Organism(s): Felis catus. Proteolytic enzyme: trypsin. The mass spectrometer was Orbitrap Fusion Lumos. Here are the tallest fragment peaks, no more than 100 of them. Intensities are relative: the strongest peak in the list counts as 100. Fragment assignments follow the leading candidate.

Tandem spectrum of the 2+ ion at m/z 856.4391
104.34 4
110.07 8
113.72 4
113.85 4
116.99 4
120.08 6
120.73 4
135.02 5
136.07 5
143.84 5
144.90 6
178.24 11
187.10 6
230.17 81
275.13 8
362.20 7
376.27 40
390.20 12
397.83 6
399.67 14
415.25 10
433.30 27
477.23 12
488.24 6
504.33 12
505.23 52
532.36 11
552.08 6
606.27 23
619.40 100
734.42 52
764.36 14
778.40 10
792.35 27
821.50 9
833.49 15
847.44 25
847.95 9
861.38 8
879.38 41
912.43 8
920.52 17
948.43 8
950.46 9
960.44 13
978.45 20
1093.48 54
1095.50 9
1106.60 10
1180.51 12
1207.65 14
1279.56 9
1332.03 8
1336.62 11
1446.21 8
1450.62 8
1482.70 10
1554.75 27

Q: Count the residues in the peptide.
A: 11 residues in total.

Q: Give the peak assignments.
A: 230.17 = tag ion; 362.20 = a1; 376.27 = y1; 390.20 = b1; 433.30 = y2; 477.23 = a2; 505.23 = b2; 532.36 = y3; 606.27 = b3; 619.40 = y4; 734.42 = y5; 764.36 = a4; 792.35 = b4; 833.49 = y6; 847.44 = precursor-18(2+); 861.38 = b5-18; 879.38 = b5; 920.52 = y7; 950.46 = a6; 960.44 = b6-18; 978.45 = b6; 1093.48 = b7; 1106.60 = y8; 1180.51 = b8; 1207.65 = y9

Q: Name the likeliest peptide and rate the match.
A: [+229.1629]-C[+57.0215]DTWSVN[+0.9840]SVGK[+229.1629] [very strong]

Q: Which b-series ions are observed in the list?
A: b1, b2, b3, b4, b5, b6, b7 and b8.